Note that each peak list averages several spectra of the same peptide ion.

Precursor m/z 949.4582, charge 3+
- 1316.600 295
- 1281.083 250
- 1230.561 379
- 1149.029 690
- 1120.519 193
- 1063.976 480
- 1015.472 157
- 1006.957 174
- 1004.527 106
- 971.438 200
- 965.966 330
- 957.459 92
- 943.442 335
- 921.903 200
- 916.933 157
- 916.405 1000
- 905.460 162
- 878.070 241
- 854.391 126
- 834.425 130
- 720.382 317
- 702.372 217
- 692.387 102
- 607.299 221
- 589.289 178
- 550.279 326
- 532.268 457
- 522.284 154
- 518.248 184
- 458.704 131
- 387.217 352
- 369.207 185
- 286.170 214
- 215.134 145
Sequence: TLATYGINAVC(cam)THLGC(cam)VVPWN(deam)GAENK (high, 90%)
Chemical formula: C124H192N34O39S2 | Monoisotopic mass: 2845.3527 Da | Residues whose order the peaks leave open: T1-L2, C11-V17, P19-N21, G22-K26
Matched peaks: b2 = 215.13 | b3 = 286.17 | b4-H2O = 369.21 | b4 = 387.22 | y8^2 = 458.70 | y5 = 518.25 | a5 = 522.28 | b5-H2O = 532.27 | b5 = 550.28 | b6-H2O = 589.29 | b6 = 607.30 | a7 = 692.39 | b7-H2O = 702.37 | b7 = 720.38 | b8 = 834.43 | y23^3 = 854.39 | y24^3 = 878.07 | b9 = 905.46 | y8 = 916.41 | y16^2 = 921.90 | p-H2O^3 = 943.44 | b18-NH3^2 = 957.46 | b18^2 = 965.97 | y17^2 = 971.44 | b10 = 1004.53 | y18^2 = 1006.96 | y9 = 1015.47 | y19^2 = 1063.98 | y20^2 = 1120.52 | y21^2 = 1149.03 | y22^2 = 1230.56 | y23^2 = 1281.08 | y24^2 = 1316.60

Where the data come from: Source organism: Zea mays. Fragmented using CID.